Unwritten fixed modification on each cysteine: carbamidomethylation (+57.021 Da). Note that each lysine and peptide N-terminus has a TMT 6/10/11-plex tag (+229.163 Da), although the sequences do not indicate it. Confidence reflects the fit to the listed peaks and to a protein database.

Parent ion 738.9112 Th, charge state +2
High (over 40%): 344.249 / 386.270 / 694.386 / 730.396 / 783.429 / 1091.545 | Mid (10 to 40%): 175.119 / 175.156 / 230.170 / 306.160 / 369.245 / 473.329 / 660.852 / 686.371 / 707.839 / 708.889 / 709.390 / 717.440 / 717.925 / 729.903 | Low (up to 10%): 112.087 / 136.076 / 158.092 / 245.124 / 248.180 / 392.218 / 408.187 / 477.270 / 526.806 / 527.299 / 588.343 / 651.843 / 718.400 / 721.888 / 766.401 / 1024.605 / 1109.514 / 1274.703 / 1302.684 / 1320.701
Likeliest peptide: RPGGADGLVYSR
Certainty: highly likely
Mods: only the fixed ones; Calculated mass: 1475.8048 Da; Matched intensity: 61%; Bonds covered: 5 of 11; Precursor neutral mass: 1475.808 Da; Order not fixed by the main ion series: P2-D6, G7-L8, Y10-S11
Fragment assignments:
175.119	y1 +R
694.386	y6
1091.545	y11
386.270	b1 +R
783.429	b6
392.218	b6 2+
477.270	b8 2+ +GL
526.806	b9 2+ +V
158.092	y1-NH3
245.124	y2-NH3
408.187	y3-NH3
766.401	b6-NH3
729.903	precursor-H2O 2+
730.396	precursor-NH3 2+
112.087	immonium R-NH3
136.076	immonium Y
230.170	whole tag

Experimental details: Derived from Qipengyuania flava. Experimental condition: strain: 21-3; genome: CP032228; material: cells; genotype: wild type; medium: 2216E marine broth in artificial seawater. The protease used was trypsin. Precursors were fragmented using HCD; instrument: Q Exactive Plus.